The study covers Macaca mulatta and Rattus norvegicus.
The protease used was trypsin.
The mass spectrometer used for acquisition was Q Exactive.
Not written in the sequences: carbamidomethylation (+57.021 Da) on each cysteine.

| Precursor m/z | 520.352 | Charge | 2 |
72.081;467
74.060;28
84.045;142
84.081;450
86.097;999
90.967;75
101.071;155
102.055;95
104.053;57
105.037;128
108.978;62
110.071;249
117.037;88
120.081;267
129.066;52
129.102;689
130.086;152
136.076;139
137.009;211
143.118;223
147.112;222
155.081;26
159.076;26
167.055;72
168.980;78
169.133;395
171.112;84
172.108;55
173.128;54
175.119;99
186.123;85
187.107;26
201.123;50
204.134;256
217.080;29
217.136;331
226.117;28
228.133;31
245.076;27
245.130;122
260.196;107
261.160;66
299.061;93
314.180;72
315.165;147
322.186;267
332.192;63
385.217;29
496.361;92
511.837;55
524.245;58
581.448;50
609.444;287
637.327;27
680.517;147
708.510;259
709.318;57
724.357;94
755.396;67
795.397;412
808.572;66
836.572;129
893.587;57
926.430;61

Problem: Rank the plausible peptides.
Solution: RLLLLVQGK
Assignment confidence: confident, 99%
Competing matches: none in contention

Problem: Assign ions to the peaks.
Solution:
72.08,immonium V
84.05,immonium Q-NH3
84.08,immonium K-NH3
86.10,immonium L/I
101.07,immonium Q
129.10,y1-H2O
130.09,y1-NH3
147.11,y1
186.12,y2-H2O
187.11,y2-NH3
204.13,y2
314.18,y3-H2O
315.17,y3-NH3
332.19,y3
496.36,b4
511.84,precursor-NH3(2+)
581.45,a5
609.44,b5
680.52,a6
708.51,b6
808.57,a7
836.57,b7
893.59,b8

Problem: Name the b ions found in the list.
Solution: b4, b5, b6, b7 and b8.

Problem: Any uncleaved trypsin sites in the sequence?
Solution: n = 1; after R1.